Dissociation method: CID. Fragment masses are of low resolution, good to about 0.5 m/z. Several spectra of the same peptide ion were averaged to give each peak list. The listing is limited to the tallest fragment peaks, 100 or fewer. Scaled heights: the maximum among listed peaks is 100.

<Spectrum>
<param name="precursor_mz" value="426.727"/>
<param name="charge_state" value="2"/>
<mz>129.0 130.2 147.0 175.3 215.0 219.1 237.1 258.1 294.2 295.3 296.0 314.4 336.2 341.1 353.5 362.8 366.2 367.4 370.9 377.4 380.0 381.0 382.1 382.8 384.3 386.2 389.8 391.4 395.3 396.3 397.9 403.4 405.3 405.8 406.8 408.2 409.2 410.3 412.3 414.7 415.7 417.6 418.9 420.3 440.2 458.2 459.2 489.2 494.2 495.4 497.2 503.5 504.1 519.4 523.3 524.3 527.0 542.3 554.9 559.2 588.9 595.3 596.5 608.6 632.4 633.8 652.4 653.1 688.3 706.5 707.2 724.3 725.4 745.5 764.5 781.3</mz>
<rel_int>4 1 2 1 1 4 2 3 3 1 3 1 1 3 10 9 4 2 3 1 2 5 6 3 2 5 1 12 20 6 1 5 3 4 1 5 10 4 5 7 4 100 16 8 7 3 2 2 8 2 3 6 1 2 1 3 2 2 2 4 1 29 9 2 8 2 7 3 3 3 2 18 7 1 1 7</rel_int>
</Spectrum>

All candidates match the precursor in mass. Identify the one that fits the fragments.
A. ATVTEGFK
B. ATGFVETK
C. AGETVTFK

C, peptide AGETVTFK.

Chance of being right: 0.99
Matched peaks:
mz,ion
258.1,b(3)
294.2,y(2)
341.1,b(4)-H2O
362.8,y(6)++
391.4,y(7)++
395.3,y(3)
396.3,y(3) isotope
417.6,precursor-H2O++
440.2,b(5)-H2O
458.2,b(5)
494.2,y(4)
495.4,y(4) isotope
559.2,b(6)
595.3,y(5)
688.3,b(7)-H2O
724.3,y(6)
725.4,y(6) isotope
781.3,y(7)